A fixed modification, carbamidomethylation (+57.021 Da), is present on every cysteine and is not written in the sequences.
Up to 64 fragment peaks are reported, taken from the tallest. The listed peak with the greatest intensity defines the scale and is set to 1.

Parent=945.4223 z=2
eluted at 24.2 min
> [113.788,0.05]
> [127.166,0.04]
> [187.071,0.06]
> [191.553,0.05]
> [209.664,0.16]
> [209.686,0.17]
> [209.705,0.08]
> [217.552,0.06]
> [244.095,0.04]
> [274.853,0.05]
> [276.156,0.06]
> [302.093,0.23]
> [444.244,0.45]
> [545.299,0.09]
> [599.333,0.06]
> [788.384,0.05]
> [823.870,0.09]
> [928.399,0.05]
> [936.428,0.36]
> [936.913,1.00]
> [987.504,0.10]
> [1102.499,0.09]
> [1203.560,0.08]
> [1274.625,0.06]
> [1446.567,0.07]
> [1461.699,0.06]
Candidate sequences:
- QDGEGEATDAKNETPAEK - 90%
Elemental formula: C75H120N22O35; Monoisotopic mass: 1888.8286 Da; Error: +0.7 ppm; Intensity explained: 65%; Cleavages seen: 7 of 17; Measured neutral mass: 1888.830 Da; Order not fixed by the main ion series: Q1-D2, G3-E6, A7-D9, A10-K11, N12-E13, P15-A16, E17-K18
Marked peaks:
276.16,y2
444.24,y4
545.30,y5
788.38,y7
987.50,y9
1274.63,y12
823.87,y16²⁺
244.10,b2
936.43,precursor-H2O²⁺
936.91,precursor-NH3²⁺
187.07,int(GE)

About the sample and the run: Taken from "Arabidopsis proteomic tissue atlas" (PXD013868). Biological source: Arabidopsis thaliana. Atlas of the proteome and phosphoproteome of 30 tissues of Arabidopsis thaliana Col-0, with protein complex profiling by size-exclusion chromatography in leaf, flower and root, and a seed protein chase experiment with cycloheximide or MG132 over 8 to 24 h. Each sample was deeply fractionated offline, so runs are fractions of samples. Sample conditions: strain: Columbia-0; genotype: wild type. Digestion enzyme: trypsin. MS/MS on Q Exactive HF, fragmentation by HCD.